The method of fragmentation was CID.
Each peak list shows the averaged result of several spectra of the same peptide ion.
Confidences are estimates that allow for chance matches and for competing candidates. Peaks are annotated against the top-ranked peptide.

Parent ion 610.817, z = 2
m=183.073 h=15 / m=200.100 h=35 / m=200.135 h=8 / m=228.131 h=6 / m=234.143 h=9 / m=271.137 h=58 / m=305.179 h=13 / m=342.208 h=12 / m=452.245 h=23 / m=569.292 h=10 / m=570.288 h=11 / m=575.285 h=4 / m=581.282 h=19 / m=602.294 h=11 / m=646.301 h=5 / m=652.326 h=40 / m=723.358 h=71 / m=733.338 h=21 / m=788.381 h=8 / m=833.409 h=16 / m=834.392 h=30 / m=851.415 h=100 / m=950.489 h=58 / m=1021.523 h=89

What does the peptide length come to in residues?
It contains 12 residues.

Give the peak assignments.
234.143,y2 +SK
305.179,y3 +A
452.245,y4 +F
581.282,y5 +E
652.326,y6 +A
723.358,y7 +A
851.415,y8 +Q
950.489,y9 +V
1021.523,y10 +A
575.285,y11(2+) +Q
200.100,b2 +AQ
271.137,b3 +A
569.292,b6 +VQA
833.409,y8-18
834.392,y8-17
183.073,b2-17
602.294,precursor-17(2+)
200.135,internal-VQ-28
228.131,internal-VQ

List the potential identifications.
{"AQAVQAAEFASK": "99%"}